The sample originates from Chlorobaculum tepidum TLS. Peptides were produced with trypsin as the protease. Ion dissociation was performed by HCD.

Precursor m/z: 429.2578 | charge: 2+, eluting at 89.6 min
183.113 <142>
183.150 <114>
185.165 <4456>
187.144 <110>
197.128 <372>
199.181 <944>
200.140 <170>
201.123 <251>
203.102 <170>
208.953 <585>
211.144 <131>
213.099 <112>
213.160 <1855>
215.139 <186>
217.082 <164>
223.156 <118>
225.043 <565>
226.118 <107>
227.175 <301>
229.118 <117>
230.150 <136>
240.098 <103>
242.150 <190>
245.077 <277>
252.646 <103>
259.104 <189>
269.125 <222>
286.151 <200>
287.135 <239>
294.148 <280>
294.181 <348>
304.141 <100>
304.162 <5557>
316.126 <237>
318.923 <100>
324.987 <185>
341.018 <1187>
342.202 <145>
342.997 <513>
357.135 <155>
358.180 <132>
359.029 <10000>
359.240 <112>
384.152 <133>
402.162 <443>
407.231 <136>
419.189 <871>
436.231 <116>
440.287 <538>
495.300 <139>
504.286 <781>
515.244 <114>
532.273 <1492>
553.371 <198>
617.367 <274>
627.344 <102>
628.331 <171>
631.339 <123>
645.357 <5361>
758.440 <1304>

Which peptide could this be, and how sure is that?
VLLIDER
Conf.: almost certain

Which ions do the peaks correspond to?
mz,ion
185.165,a2
199.181,internal LL-CO
201.123,internal ID-CO
213.160,b2
217.082,internal DE-CO
227.175,internal LL
229.118,internal ID
245.077,internal DE
286.151,y2-H2O
287.135,y2-NH3
304.162,y2
342.202,internal LID
402.162,y3-NH3
419.189,y3
515.244,y4-NH3
532.273,y4
627.344,y5-H2O
628.331,y5-NH3
645.357,y5
758.440,y6
Likely interfering peptide: AAVLPLM(ox)K (2+, m/z 429.76): b3 242.150, y2 294.148, y3 407.231, y4 504.286, y5 617.367